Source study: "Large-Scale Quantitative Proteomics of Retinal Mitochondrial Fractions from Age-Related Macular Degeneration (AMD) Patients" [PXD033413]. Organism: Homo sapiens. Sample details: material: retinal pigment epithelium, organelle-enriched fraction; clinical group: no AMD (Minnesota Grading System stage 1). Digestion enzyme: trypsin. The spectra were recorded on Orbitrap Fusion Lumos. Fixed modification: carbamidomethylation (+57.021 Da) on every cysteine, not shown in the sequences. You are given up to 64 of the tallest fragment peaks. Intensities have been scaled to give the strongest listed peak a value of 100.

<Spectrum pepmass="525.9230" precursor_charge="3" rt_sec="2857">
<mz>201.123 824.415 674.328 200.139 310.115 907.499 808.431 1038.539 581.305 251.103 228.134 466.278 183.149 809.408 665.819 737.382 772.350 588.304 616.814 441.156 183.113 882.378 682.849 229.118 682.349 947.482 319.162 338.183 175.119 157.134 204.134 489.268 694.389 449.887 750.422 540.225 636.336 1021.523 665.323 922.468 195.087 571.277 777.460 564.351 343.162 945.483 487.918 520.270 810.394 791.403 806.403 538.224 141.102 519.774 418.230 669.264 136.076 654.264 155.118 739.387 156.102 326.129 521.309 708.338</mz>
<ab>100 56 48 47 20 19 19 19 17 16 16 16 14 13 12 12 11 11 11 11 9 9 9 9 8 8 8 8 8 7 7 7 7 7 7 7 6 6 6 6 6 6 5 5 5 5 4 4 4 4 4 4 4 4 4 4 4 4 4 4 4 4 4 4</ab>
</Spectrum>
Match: DIDGHMVNLDKYR
Chance of being right: 0.99
Precursor mass error: -2.5 ppm
Intensity explained: 62%
Backbone bonds with an ion: 11 of 12
Species: Homo sapiens
Order taken from the database: D1-I2
Matched peaks:
* 136.076 = immonium Y
* 175.119 = y1
* 195.087 = internal GH
* 200.139 = internal NL-CO
* 201.123 = a2
* 228.134 = internal NL
* 229.118 = b2
* 310.115 = internal DGH
* 326.129 = internal GHM
* 338.183 = y2
* 343.162 = internal NLD
* 441.156 = internal DGHM
* 449.887 = y11³⁺
* 466.278 = y3
* 519.774 = y8²⁺
* 538.224 = b5
* 581.305 = y4
* 588.304 = y9²⁺
* 616.814 = y10²⁺
* 665.323 = y11-H2O²⁺
* 665.819 = y11-NH3²⁺
* 669.264 = b6
* 674.328 = y11²⁺
* 694.389 = y5
* 791.403 = y6-NH3
* 808.431 = y6
* 882.378 = b8
* 907.499 = y7
* 1021.523 = y8-NH3
* 1038.539 = y8